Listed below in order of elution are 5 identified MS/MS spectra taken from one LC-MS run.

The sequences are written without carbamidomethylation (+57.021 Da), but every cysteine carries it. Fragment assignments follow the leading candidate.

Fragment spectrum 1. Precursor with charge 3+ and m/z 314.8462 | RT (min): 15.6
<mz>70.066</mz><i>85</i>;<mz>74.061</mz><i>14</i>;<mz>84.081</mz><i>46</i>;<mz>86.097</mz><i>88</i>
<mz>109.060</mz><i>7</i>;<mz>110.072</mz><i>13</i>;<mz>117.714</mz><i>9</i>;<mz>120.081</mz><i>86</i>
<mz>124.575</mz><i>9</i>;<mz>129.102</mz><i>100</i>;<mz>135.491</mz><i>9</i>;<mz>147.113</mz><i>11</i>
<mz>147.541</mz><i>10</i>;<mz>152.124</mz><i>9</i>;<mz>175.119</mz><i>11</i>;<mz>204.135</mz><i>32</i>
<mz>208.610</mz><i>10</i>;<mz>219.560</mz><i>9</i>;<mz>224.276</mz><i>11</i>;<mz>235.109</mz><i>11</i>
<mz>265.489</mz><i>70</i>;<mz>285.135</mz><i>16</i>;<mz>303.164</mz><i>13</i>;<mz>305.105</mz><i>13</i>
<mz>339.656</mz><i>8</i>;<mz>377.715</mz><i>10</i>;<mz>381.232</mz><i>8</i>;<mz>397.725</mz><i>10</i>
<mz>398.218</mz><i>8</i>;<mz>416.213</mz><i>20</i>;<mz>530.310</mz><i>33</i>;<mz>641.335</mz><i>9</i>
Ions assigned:
* 147.113 = y1
* 74.061 = y1++
* 204.135 = y2
* 416.213 = y4
* 208.610 = y4++
* 397.725 = y7++
* 265.489 = y7+++
* 285.135 = b2
* 398.218 = b3
* 129.102 = y1-H2O
* 70.066 = P immonium
* 84.081 = K-NH3 immonium
* 86.097 = L/I immonium
* 110.072 = H immonium
* 120.081 = F immonium
Best candidate: FHLKPDGK picked at isotope +1 (confidence 99%)
Explained intensity: 76%
Bond coverage: 6 of 7
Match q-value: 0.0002
From protein: Methanethiol oxidase (PSYICH_LOCUS6523, A0A9P0CSW1)
Residues: 279-286

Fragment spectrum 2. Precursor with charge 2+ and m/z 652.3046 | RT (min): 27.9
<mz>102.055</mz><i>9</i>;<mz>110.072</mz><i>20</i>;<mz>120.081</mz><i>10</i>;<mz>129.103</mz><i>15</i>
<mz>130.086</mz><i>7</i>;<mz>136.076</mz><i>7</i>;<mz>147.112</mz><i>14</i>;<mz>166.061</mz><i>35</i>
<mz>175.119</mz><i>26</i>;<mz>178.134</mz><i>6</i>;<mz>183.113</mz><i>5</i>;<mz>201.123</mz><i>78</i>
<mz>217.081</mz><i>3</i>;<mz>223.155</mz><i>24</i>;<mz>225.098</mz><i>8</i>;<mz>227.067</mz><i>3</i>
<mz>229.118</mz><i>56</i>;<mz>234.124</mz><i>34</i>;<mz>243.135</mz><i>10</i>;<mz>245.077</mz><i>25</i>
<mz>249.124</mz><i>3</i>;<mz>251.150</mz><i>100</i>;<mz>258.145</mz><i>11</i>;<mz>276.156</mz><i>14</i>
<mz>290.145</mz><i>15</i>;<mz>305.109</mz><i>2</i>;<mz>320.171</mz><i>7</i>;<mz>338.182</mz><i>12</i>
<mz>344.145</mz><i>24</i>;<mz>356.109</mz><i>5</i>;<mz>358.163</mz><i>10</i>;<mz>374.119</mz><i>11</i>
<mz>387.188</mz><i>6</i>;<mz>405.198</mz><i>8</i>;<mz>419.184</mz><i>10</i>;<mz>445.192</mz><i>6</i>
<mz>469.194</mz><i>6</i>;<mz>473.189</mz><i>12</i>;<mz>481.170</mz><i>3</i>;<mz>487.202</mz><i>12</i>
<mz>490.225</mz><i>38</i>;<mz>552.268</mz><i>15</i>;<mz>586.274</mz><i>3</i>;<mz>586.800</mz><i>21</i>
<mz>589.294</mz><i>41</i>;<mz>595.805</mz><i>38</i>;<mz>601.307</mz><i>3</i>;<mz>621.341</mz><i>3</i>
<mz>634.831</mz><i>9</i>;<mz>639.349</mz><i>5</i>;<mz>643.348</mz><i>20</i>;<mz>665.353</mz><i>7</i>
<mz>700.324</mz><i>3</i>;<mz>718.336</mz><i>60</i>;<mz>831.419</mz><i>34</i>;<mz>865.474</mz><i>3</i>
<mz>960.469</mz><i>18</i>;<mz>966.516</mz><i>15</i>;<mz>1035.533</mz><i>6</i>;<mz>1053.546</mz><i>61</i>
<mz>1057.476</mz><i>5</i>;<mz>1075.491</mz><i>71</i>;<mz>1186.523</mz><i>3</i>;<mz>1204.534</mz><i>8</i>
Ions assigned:
* 175.119 = y1
* 290.145 = y2
* 419.184 = y3
* 490.225 = y4
* 589.294 = y5
* 718.336 = y6
* 831.419 = y7
* 960.469 = y8
* 1075.491 = y9
* 1204.534 = y10
* 229.118 = b2
* 344.145 = b3
* 473.189 = b4
* 586.274 = b5
* 700.324 = y6-H2O
* 1057.476 = y9-H2O
* 1186.523 = y10-H2O
* 201.123 = a2
* 445.192 = a4
* 217.081 = internal-ED-CO
* 227.067 = internal-ED-H2O
* 243.135 = internal-EL
* 245.077 = internal-ED
* 356.109 = internal-EDE-H2O
* 358.163 = internal-DEL
* 374.119 = internal-EDE
* 487.202 = internal-EDEL
* 102.055 = E immonium
Best candidate: VEDELEVAEDR (confidence 99%)
Explained intensity: 52%
Bond coverage: 10 of 10
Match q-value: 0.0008
From protein: Tropomyosin (PSYICH_LOCUS13360, A0A9P0GJV2)
Residues: 172-182

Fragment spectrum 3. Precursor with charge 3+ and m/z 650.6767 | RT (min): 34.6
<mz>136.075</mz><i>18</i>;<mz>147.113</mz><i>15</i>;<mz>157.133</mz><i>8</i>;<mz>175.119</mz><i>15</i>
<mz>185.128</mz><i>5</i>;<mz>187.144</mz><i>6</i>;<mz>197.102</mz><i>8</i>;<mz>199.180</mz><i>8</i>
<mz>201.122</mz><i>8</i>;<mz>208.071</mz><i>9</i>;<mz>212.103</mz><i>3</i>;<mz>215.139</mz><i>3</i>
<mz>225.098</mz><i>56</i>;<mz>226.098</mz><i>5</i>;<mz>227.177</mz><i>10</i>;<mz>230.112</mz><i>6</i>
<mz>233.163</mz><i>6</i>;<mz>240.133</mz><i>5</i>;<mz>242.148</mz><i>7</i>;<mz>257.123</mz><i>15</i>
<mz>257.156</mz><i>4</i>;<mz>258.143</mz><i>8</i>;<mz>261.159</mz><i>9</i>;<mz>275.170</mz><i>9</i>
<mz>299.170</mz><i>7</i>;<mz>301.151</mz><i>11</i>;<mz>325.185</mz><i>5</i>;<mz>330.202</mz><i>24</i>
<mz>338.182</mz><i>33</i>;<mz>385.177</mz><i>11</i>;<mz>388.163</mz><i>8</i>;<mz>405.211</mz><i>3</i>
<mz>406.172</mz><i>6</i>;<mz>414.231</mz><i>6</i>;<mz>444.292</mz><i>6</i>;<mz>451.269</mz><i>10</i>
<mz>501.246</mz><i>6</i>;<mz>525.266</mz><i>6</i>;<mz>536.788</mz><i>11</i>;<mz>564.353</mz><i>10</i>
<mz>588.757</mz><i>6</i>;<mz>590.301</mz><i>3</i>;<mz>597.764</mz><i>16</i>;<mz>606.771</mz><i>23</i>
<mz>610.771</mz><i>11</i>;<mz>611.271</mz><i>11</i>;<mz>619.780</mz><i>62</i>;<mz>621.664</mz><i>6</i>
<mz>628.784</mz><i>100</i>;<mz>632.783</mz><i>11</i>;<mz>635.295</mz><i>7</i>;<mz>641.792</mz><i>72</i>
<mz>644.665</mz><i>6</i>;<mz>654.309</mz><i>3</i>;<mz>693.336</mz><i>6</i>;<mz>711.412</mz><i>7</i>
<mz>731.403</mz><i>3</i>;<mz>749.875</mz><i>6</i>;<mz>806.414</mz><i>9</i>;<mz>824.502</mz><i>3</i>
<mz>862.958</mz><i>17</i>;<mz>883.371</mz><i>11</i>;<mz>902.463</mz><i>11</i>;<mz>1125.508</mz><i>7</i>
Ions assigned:
* 147.113 = y1
* 275.170 = y2
* 525.266 = y4
* 654.309 = y5
* 385.177 = y6++
* 883.371 = y7
* 1125.508 = y9
* 693.336 = y11++
* 749.875 = y12++
* 806.414 = y13++
* 862.958 = y14++
* 225.098 = b2
* 338.182 = b3
* 451.269 = b4
* 564.353 = b5
* 711.412 = b6
* 824.502 = b7
* 258.143 = y2-NH3
* 197.102 = a2
* 644.665 = parent-NH3+++
* 136.075 = Y immonium
Best candidate: SHLLLFLNKNDESYQK picked at isotope +1 (confidence 99%)
Explained intensity: 31%
Bond coverage: 12 of 15
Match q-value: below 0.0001
From protein: Protein disulfide-isomerase (PSYICH_LOCUS9341, A0A9P0GF67)
Residues: 256-271

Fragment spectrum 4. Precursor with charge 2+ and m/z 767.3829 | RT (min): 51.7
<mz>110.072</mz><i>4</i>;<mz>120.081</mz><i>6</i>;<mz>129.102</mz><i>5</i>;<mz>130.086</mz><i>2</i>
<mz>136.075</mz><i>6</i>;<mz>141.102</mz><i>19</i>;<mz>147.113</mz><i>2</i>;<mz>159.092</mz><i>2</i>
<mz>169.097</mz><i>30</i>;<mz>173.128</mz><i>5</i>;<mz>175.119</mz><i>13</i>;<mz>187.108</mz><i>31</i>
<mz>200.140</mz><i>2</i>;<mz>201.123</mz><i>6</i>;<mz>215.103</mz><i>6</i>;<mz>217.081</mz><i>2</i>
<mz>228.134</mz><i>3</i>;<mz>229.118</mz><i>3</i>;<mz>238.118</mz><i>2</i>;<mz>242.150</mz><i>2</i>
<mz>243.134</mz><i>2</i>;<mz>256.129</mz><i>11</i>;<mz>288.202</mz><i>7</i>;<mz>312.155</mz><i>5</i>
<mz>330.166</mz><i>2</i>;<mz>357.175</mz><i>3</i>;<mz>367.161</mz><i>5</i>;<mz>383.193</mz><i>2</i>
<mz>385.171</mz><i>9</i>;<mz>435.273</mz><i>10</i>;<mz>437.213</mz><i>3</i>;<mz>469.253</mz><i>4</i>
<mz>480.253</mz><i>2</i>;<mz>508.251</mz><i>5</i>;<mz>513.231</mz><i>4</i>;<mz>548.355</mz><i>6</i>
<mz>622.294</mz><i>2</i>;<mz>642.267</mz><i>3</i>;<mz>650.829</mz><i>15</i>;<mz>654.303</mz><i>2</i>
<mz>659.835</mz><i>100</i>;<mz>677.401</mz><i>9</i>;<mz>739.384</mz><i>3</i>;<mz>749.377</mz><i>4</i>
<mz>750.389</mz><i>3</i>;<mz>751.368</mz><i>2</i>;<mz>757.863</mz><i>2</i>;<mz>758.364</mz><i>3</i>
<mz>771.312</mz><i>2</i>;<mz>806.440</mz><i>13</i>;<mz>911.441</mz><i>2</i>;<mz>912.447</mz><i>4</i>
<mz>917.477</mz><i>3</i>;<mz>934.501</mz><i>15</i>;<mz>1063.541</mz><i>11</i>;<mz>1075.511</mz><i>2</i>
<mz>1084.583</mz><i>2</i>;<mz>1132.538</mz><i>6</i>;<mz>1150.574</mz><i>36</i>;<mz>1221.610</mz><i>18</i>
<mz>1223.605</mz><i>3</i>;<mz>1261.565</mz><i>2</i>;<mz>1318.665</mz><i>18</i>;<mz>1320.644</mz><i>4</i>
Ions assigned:
* 175.119 = y1
* 288.202 = y2
* 435.273 = y3
* 548.355 = y4
* 677.401 = y5
* 806.440 = y6
* 934.501 = y7
* 1063.541 = y8
* 1150.574 = y9
* 1221.610 = y10
* 1318.665 = y11
* 659.835 = y11++
* 215.103 = b2
* 312.155 = b3
* 383.193 = b4
* 917.477 = y7-NH3
* 650.829 = y11-H2O++
* 187.108 = a2
* 758.364 = parent-NH3++
* 141.102 = internal-PA-CO
* 169.097 = internal-PA
* 217.081 = internal-SE
* 238.118 = internal-PAS-H2O
* 243.134 = internal-EL
* 256.129 = internal-PAS
* 385.171 = internal-PASE
* 513.231 = internal-PASEQ
* 120.081 = F immonium
Best candidate: DVPASEQEELFIR picked at isotope +1 (confidence 99%)
Explained intensity: 78%
Bond coverage: 11 of 12
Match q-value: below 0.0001
From protein: Serine/threonine protein phosphatase 2A regulatory subunit (PSYICH_LOCUS8199, A0A9P0D0I6)
Residues: 48-60

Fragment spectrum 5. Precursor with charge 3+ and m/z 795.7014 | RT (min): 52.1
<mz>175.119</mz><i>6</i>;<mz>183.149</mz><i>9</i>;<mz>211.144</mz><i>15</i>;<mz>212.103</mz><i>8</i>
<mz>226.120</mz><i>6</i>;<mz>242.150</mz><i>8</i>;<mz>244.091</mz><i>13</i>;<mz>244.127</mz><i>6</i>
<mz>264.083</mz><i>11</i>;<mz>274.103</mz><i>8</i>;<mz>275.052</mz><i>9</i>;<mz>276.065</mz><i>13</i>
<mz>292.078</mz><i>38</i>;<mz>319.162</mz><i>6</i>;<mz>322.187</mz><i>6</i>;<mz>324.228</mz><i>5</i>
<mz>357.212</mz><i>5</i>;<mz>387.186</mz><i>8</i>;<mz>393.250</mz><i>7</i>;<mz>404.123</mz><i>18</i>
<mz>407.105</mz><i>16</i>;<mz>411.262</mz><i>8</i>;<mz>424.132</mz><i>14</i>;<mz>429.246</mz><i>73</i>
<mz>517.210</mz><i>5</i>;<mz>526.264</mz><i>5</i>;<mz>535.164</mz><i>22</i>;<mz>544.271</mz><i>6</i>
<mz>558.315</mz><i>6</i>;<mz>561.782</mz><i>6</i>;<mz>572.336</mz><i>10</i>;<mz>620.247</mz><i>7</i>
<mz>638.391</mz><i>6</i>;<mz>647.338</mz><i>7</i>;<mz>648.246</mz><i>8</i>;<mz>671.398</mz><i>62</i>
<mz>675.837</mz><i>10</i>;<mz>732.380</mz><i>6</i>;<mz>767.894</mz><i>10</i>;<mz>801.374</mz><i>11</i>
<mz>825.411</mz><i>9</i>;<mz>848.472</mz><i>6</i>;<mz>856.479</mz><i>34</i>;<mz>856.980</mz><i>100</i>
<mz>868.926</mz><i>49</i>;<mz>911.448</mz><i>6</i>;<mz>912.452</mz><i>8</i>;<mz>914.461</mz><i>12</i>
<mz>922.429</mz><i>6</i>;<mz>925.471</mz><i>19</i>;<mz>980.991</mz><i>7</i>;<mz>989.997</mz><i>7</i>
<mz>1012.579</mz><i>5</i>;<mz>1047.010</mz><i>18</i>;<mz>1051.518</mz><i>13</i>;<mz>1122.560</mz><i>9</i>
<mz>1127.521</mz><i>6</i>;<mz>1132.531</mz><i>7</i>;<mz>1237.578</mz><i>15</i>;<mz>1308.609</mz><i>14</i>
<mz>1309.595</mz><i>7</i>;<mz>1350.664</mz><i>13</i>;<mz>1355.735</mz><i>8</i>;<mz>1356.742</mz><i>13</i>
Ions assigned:
* 429.246 = y4
* 544.271 = y5
* 801.374 = y7
* 914.461 = y8
* 1051.518 = y9
* 526.264 = y9++
* 1122.560 = y10
* 561.782 = y10++
* 1237.578 = y11
* 1350.664 = y12
* 675.837 = y12++
* 732.380 = y13++
* 767.894 = y14++
* 825.411 = y15++
* 868.926 = y16++
* 925.471 = y17++
* 1047.010 = y19++
* 292.078 = b2
* 407.105 = b3
* 535.164 = b4
* 648.246 = b5
* 980.991 = y18-NH3++
* 264.083 = a2
* 212.103 = internal-PN
* 242.150 = internal-QI
* 244.091 = internal-DQ
* 274.103 = internal-SDA
* 276.065 = internal-CD
* 322.187 = internal-AHL
* 387.186 = internal-ISDA
* 404.123 = internal-CDQ
* 517.210 = internal-CDQI
Best candidate: MCDQISDAILDAHLEQDPNAK picked at isotope +1 (confidence 99%)
Explained intensity: 53%
Bond coverage: 15 of 20
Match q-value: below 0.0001
From protein: S-adenosylmethionine synthase (PSYICH_LOCUS13499, A0A9P0D1E4)
Residues: 42-62

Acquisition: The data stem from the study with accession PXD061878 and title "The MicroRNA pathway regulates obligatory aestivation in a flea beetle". Taxon: Psylliodes chrysocephalus. Cleaved with trypsin. Mass spectrometer: Q Exactive. Fragmentation method: HCD.